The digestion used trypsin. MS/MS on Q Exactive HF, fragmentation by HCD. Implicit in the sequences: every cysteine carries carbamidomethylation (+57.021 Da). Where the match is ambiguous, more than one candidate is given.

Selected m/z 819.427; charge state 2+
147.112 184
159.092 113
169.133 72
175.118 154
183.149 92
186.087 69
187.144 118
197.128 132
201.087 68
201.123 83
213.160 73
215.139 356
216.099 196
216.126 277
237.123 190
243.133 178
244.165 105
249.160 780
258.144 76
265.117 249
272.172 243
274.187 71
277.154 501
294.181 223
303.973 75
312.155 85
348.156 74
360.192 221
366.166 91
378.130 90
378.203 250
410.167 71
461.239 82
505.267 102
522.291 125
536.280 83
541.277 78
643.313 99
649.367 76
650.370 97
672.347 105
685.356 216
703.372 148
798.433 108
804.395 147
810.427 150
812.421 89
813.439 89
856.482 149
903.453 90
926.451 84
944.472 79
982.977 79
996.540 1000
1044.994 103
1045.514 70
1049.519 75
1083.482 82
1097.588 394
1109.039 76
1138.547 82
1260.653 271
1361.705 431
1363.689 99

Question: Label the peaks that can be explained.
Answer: 147.112 (y1), 294.181 (y2), 522.291 (y4), 685.356 (y5), 798.433 (y6), 996.540 (y8), 1097.588 (y9), 1260.653 (y10), 1361.705 (y11), 277.154 (b2), 378.203 (b3), 505.267 (y4-NH3), 672.347 (y11-H2O++), 360.192 (b3-H2O), 249.160 (a2), 810.427 (precursor-H2O++), 187.144 (internal-TL-CO), 197.128 (internal-TL-H2O), 215.139 (internal-TL), 237.123 (internal-YT-CO), 265.117 (internal-YT), 348.156 (internal-TYT-H2O), 366.166 (internal-TYT)

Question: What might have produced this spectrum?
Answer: IYTYTPTLYLDFK (confidence 99%)